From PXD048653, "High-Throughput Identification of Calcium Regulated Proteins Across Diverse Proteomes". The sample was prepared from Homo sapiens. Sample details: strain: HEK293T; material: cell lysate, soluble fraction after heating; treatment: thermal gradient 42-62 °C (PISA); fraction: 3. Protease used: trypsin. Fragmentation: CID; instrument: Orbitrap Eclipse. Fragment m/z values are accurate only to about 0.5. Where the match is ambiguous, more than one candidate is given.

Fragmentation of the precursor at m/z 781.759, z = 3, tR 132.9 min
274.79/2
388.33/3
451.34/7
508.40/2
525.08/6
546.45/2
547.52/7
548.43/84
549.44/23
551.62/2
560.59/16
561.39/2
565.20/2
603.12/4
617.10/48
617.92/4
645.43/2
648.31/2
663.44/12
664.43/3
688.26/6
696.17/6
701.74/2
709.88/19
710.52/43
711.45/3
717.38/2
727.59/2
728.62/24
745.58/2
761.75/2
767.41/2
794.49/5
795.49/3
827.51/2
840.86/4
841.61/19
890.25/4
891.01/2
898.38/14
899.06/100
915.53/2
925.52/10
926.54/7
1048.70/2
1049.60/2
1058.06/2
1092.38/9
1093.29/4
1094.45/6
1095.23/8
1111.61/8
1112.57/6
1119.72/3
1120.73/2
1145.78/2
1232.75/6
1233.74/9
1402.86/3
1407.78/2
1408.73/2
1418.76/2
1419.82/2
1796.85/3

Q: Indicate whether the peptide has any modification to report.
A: Yes - a TMTpro tag on the N-terminus and a TMTpro tag on K14.

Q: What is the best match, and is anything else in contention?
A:
1) [+304.2071]-RMNTLQAIWMMDPK[+304.2071], confident

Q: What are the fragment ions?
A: 274.79: y2++ | 451.34: y1 | 525.08: b6++ | 548.43: y2 | 549.44: y2 13C | 560.59: b7++ | 617.10: b8++ | 645.43: y3-H2O | 663.44: y3 | 664.43: y3 13C | 709.88: b9++ | 794.49: y4 | 795.49: y4 13C | 840.86: b11++ | 898.38: b12++ | 925.52: y5 | 926.54: y5 13C | 1048.70: b6 | 1049.60: b6 13C | 1111.61: y6 | 1112.57: y6 13C | 1119.72: b7 | 1120.73: b7 13C | 1232.75: b8 | 1418.76: b9

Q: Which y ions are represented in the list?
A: y1, y2, y3, y4, y5 and y6.

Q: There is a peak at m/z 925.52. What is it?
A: m/z 925.52 is y5: the last 5 residues (MMDPK), charge 1+.